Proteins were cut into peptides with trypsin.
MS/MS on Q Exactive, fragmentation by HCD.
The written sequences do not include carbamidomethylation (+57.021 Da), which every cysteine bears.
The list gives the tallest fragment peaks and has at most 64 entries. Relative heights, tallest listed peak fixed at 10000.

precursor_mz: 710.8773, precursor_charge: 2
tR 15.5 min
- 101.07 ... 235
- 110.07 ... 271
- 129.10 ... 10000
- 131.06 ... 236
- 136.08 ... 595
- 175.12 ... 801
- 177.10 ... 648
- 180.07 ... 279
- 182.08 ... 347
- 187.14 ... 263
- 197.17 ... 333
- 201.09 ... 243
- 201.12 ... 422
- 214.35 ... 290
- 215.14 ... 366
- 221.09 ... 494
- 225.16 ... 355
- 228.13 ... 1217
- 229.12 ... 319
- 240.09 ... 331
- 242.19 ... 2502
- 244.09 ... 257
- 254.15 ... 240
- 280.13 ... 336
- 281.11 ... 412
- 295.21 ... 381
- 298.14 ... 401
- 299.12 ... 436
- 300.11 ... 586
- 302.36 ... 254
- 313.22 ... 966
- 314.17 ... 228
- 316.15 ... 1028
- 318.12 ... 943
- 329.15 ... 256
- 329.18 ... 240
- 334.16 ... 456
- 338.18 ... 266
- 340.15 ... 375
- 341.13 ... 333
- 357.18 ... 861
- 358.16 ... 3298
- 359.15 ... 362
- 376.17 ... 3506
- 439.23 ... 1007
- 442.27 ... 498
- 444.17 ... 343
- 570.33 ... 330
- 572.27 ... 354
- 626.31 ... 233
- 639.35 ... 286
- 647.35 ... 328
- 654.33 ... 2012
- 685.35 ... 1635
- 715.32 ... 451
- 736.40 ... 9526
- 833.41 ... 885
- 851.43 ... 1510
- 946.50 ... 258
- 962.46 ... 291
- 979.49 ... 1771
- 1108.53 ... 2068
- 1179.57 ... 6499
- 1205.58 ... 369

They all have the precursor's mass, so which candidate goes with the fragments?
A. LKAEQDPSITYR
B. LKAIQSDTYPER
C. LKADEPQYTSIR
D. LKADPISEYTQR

A

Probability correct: 99%
Fragment matches:
* 736.40 = y6
* 1179.57 = y10
* 242.19 = b2
* 1108.53 = y9
* 654.33 = y11++
* 979.49 = y8
* 685.35 = b6
* 851.43 = y7
* 439.23 = y3
* 313.22 = b3
* 833.41 = y7-H2O
* 175.12 = y1
* 136.08 = immonium Y
* 442.27 = b4
* 201.12 = SI internal
* 295.21 = b3-H2O
* 215.14 = IT internal
* 225.16 = b2-NH3
* 444.17 = AEQD internal
* 570.33 = b5
* 962.46 = y8-NH3
* 639.35 = y5
* 338.18 = y2
* 187.14 = IT-CO internal
* 244.09 = QD internal
* 329.15 = AEQ internal
* 201.09 = AE internal
* 329.18 = KAE internal
* 101.07 = immonium Q